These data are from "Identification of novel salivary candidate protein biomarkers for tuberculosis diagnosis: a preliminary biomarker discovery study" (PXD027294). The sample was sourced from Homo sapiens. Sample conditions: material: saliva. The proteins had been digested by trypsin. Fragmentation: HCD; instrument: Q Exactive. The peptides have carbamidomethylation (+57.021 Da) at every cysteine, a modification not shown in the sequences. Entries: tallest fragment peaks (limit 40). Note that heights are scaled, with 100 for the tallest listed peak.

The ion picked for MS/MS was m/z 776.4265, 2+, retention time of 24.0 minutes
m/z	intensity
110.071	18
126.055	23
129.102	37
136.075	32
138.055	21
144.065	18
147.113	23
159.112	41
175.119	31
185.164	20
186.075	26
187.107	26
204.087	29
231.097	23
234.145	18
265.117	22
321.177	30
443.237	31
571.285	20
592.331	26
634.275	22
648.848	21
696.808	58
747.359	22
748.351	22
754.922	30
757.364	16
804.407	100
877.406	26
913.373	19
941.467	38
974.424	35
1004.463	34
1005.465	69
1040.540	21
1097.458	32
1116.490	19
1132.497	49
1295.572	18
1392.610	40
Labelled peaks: [(147.113, "y(1) +K"), (234.145, "y(2) +S"), (321.177, "y(3) +S"), (592.331, "y(6) +TGI"), (804.407, "y(8) +PD"), (941.467, "y(9) +H"), (1040.540, "y(10) +V"), (648.848, "y(12)^2+ +KQ"), (129.102, "y(1)-H2O"), (110.071, "H immonium")]
Proposed sequence: [+43.0058]-VLKQVHPDTGISSK (confidence 70%); alternatively VLK[+43.0058]QVHPDTGISSK (confidence 10%)
Same sequence; the site is what is uncertain.